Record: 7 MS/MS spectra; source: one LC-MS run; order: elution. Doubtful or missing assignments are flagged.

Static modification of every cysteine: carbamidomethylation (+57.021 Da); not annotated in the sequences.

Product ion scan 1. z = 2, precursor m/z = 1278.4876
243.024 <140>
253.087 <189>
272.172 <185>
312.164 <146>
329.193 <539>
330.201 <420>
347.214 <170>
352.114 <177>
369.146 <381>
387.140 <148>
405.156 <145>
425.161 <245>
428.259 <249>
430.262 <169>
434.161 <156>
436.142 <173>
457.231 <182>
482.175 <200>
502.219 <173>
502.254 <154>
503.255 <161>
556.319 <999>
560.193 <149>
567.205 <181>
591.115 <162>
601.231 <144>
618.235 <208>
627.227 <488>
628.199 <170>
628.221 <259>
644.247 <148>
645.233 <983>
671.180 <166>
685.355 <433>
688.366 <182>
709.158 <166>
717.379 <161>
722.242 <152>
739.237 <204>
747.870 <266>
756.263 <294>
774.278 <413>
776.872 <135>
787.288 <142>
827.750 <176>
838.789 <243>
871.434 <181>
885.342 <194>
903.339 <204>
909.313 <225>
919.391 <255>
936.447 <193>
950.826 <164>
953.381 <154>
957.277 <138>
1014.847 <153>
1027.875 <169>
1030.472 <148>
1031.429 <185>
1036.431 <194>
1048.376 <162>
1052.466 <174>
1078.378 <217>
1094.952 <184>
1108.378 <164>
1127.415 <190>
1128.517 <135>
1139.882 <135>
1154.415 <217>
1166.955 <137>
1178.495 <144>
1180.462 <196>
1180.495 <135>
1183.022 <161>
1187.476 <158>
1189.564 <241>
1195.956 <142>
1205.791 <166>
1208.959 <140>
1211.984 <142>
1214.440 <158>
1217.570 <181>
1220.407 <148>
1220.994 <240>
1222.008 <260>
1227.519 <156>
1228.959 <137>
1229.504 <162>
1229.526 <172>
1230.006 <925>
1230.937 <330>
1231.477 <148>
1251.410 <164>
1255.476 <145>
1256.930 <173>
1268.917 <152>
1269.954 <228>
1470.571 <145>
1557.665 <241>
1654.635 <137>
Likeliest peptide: EEEQEEQGEGS[Phospho]EDEWEQVGPR
Conf.: 99%
Mods: phosphorylation on S11
Formula: C100H147N28O49P
Precursor mass error: -0.1 ppm
Cleavages seen: 9 of 20
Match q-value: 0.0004
Protein's organism: Homo sapiens
Interpreted peaks: y2 = 272.172 | y3-NH3 = 312.164 | y3 = 329.193 | y4 = 428.259 | y5 = 556.319 | int EDEW = 560.193 | b5-H2O = 627.227 | b5-NH3 = 628.199 | b5 = 645.233 | y6 = 685.355 | b6-H2O = 756.263 | b6 = 774.278 | y7 = 871.434 | b10-H2O = 1127.415 | b11-H3PO4 = 1214.440 | y10-NH3 = 1227.519 | parent-H3PO4 2+ = 1229.504 | parent-NH3 2+ = 1269.954 | y14 = 1654.635

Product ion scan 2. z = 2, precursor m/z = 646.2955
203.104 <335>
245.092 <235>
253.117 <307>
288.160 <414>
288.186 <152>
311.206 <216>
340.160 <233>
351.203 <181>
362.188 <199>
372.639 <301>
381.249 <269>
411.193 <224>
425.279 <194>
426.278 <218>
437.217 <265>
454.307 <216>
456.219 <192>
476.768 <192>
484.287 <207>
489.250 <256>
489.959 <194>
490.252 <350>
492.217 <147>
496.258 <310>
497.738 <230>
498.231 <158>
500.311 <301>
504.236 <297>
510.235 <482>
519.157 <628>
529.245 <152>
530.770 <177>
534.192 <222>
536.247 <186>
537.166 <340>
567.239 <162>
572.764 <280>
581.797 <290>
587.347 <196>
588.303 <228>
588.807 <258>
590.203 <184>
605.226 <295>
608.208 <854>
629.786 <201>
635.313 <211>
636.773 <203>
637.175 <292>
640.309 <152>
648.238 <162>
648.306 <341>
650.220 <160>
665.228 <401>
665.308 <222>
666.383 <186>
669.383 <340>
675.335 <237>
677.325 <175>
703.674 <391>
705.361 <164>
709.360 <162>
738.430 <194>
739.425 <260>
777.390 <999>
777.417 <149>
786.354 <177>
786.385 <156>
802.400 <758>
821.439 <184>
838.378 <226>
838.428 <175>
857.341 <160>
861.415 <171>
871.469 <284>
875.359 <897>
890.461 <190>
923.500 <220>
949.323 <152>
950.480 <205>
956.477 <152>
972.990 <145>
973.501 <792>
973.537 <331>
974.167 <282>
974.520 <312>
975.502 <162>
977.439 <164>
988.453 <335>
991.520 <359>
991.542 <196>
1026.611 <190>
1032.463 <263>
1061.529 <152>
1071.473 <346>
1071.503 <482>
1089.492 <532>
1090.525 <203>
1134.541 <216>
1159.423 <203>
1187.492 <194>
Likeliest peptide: S[Phospho]PSGGAAGPLLTPS
Conf.: 75%
Interpreted peaks: y2 = 203.104 | int GPLL = 381.249 | b7-H3PO4 = 510.235 | b6-H2O = 519.157 | b6 = 537.166 | b7-H2O = 590.203 | b7 = 608.208 | b8 = 665.228 | y7-H2O = 666.383 | b10-H3PO4 = 777.390 | b10-H2O = 857.341 | b10 = 875.359 | b11-H3PO4 = 890.461 | b11 = 988.453 | b12-H3PO4 = 991.520 | b12-H2O = 1071.473 | b12 = 1089.492

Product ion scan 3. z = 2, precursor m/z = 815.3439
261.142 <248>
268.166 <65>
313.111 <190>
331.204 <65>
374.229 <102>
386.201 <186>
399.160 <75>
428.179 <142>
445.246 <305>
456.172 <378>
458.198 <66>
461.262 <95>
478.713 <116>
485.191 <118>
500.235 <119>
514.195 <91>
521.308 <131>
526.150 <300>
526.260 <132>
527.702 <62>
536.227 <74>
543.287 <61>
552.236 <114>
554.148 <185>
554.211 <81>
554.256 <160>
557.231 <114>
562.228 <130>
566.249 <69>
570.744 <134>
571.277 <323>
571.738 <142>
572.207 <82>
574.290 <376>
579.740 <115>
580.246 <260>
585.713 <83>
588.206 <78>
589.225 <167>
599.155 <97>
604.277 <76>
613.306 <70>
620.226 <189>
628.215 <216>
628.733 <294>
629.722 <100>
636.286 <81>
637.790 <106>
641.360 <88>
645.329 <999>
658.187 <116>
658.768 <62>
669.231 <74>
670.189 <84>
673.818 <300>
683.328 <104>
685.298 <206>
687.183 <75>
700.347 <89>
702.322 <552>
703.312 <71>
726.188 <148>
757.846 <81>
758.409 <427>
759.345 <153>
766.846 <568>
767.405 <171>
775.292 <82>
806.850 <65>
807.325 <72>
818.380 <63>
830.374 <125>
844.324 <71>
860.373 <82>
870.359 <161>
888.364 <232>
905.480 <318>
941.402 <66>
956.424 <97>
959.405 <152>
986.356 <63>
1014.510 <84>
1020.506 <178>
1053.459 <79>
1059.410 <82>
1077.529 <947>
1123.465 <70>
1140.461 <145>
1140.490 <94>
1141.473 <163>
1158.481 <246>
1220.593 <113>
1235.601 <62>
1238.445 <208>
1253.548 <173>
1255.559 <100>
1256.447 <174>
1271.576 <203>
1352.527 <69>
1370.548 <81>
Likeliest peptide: LSGQNAMGS[Phospho]QDSLLE
Conf.: 99%
Mods: phosphorylation on S9
Formula: C62H105N18O29PS
Precursor mass error: -1.3 ppm
Cleavages seen: 7 of 14
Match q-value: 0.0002
Protein's organism: Homo sapiens
Interpreted peaks: y2 = 261.142 | y3 = 374.229 | b4 = 386.201 | y4 = 461.262 | a6 = 543.287 | b6-NH3 = 554.256 | b6 = 571.277 | b7-NH3 = 685.298 | b7 = 702.322 | b8 = 759.345 | y8-H3PO4 = 830.374 | b10-H3PO4 = 956.424 | y9 = 1059.410 | b12-H3PO4 = 1158.481 | b12-H2O = 1238.445 | b12 = 1256.447 | b13-H3PO4 = 1271.576 | b13-NH3 = 1352.527

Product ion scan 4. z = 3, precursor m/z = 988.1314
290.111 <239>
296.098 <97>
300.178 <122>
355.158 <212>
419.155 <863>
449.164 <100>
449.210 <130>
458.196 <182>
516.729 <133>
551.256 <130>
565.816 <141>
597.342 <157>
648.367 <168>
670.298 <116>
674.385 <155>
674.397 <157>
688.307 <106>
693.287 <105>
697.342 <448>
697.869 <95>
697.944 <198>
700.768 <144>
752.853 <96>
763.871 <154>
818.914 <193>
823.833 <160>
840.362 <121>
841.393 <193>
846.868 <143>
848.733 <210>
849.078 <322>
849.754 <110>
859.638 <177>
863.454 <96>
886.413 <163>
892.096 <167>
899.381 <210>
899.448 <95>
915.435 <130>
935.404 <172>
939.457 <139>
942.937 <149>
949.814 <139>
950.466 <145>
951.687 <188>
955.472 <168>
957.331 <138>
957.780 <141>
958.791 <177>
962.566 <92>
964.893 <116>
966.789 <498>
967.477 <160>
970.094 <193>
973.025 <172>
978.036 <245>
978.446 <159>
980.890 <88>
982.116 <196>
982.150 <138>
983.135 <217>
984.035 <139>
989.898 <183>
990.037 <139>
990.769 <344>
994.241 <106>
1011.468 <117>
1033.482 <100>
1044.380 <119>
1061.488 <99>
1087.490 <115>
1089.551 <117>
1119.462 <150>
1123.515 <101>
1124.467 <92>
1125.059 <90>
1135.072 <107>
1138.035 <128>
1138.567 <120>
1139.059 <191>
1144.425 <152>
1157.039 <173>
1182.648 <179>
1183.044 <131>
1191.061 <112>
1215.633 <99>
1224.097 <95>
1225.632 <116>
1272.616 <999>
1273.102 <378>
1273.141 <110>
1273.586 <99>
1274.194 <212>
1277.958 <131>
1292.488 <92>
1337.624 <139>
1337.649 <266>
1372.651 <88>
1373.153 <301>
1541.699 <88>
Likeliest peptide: M[Oxidation]AAEPTAPLSHSASSDPADRLS[Phospho]PFLAAR
Conf.: 90%
Mods: oxidation on M1 and phosphorylation on S22
Formula: C123H197N36O45PS
Precursor mass error: +1.1 ppm
Cleavages seen: 9 of 27
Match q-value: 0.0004
Protein's organism: Homo sapiens
Interpreted peaks: b3 = 290.111 | b4-CH4SO = 355.158 | b4 = 419.155 | y12-H3PO4 2+ = 648.367 | b7-H2O = 670.298 | y6 = 674.397 | b7 = 688.307 | y12 2+ = 697.342 | y7 = 841.393 | y26 3+ = 915.435 | parent-H3PO4 3+ = 955.472 | parent-CH4SO 3+ = 966.789 | parent-H2O 3+ = 982.116 | b21 2+ = 1061.488 | y21 2+ = 1138.035 | y23 2+ = 1224.097 | y10 = 1225.632 | y24 2+ = 1272.616 | y26 2+ = 1372.651

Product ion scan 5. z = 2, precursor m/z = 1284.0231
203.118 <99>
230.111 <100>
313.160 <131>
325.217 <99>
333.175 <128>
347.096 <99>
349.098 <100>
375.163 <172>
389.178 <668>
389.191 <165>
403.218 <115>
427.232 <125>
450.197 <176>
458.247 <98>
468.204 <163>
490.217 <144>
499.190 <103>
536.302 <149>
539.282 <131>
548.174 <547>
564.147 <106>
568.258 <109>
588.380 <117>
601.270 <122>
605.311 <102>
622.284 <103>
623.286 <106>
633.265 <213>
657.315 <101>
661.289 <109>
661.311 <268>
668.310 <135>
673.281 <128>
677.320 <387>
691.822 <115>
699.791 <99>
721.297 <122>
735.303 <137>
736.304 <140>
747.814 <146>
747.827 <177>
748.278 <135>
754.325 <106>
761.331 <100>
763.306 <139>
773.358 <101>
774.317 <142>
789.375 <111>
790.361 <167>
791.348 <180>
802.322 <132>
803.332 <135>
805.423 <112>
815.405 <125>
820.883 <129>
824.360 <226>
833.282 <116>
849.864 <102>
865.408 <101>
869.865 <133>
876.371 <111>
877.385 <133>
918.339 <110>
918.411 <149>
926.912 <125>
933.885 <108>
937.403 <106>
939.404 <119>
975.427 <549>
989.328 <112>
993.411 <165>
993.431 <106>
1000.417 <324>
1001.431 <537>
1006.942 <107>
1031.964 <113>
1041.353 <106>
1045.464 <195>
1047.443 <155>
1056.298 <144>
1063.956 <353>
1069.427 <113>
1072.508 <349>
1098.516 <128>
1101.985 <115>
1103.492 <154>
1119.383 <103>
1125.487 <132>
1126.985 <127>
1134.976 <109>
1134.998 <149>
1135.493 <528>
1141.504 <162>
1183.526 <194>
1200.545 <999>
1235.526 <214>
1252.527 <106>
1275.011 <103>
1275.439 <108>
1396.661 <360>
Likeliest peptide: AES[Phospho]PTPGMAQGMEPGAGQEGAMFVH
Conf.: 70%
Also possible: AESPT[Phospho]PGMAQGMEPGAGQEGAMFVH (prob. 20%)
Protein's organism: Homo sapiens
Interpreted peaks, taking the likeliest candidate: b5-H3PO4 = 468.204 | b5-H2O = 548.174 | b7-H3PO4 = 622.284 | y6 = 661.311 | y7 = 790.361 | b9-H3PO4 = 824.360 | b8-H2O = 833.282 | y17-H2O 2+ = 849.864 | y8 = 918.411 | y9 = 975.427 | y20 2+ = 1001.431 | y11 = 1103.492 | y23-H3PO4 2+ = 1134.998 | y12-NH3 = 1183.526 | y12 = 1200.545 | parent-H2O 2+ = 1275.011

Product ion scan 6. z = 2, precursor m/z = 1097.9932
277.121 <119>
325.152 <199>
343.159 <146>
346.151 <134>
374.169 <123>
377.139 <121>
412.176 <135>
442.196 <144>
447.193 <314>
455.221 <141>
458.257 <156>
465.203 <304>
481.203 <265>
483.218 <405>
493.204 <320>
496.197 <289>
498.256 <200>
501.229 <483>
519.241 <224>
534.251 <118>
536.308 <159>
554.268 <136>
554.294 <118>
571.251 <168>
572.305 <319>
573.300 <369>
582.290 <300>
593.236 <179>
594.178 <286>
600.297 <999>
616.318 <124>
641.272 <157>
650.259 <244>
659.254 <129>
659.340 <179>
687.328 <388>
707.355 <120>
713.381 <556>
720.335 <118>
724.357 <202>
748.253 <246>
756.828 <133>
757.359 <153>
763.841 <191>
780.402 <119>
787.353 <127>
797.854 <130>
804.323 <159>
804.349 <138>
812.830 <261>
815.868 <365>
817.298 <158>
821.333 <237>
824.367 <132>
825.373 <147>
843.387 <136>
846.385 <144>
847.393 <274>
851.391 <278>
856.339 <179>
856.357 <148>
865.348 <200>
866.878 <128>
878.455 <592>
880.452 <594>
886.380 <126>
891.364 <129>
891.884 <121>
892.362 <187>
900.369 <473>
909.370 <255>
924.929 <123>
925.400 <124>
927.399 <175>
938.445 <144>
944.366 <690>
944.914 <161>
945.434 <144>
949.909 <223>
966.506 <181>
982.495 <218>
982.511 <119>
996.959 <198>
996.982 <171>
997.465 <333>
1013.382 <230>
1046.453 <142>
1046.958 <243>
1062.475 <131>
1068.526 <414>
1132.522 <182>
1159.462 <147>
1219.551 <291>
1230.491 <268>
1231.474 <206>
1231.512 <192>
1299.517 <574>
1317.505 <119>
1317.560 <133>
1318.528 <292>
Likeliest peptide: SMAHS[Phospho]PGPVSQASPGTSSAVLF
Conf.: 80%
Also possible: S[Phospho]MAHSPGPVSQASPGTSSAVLF (prob. 10%)
Protein's organism: Homo sapiens
Interpreted peaks, taking the likeliest candidate: int SPGT = 343.159 | b5-H3PO4 = 496.197 | int PGTSSA = 501.229 | y5 = 536.308 | b5 = 594.178 | b7-H3PO4 = 650.259 | b15-H3PO4 2+ = 687.328 | b7 = 748.253 | b17-H2O 2+ = 821.333 | b9-H3PO4 = 846.385 | b18-NH3 2+ = 865.348 | y9 = 878.455 | b19-H2O 2+ = 900.369 | b19 2+ = 909.370 | b9 = 944.366 | y19-NH3 2+ = 944.914 | b20-H2O 2+ = 949.909 | b10-H2O = 1013.382 | b12-H3PO4 = 1132.522 | b11 = 1159.462 | b13-H3PO4 = 1219.551 | b12 = 1230.491 | b13-H2O = 1299.517 | b13 = 1317.505

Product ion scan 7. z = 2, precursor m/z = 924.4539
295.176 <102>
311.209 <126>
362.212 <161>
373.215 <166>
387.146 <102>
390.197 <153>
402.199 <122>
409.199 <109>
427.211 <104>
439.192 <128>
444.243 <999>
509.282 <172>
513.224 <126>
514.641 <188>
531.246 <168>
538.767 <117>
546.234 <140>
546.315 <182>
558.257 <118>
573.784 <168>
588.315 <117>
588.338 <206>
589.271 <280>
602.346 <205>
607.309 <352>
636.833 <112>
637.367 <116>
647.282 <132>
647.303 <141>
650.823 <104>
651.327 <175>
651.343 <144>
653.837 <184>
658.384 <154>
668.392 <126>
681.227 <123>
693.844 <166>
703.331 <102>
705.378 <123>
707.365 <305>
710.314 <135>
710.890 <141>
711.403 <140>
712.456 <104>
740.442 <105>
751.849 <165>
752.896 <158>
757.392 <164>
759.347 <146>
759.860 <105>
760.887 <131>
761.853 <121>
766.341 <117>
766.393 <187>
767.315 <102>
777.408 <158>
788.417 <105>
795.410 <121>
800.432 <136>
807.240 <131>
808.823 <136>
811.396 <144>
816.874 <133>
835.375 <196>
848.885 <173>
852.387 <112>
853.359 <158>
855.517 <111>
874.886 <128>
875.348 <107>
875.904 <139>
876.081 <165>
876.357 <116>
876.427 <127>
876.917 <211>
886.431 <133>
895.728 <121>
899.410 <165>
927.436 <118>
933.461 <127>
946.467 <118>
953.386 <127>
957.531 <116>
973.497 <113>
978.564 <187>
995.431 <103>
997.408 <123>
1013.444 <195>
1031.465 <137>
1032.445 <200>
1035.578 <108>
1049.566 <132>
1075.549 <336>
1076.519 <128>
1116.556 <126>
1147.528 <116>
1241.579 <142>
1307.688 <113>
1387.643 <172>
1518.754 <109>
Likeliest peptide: EEAPAS[Phospho]PLRPLYPQIS
Conf.: 80%
Interpreted peaks: y4-NH3 = 427.211 | y4 = 444.243 | y5 = 607.309 | b12-H3PO4 2+ = 653.837 | y13-H3PO4 2+ = 710.890 | int PLRPLY = 740.442 | b14-H3PO4 2+ = 766.393 | y14 2+ = 795.410 | y7-NH3 = 800.432 | b8 = 875.348 | b8 isotope = 876.357 | b9-H3PO4 = 933.461 | b9-H2O = 1013.444 | b9 = 1031.465 | b11 = 1241.579 | b12-NH3 = 1387.643 | y13 = 1518.754

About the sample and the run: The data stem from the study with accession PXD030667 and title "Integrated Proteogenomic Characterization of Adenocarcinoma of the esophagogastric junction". The sample was prepared from Homo sapiens. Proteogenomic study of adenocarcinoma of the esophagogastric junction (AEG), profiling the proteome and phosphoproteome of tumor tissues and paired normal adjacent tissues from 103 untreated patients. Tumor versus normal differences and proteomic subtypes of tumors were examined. Proteins were cut into peptides with trypsin. Measured on autoflex.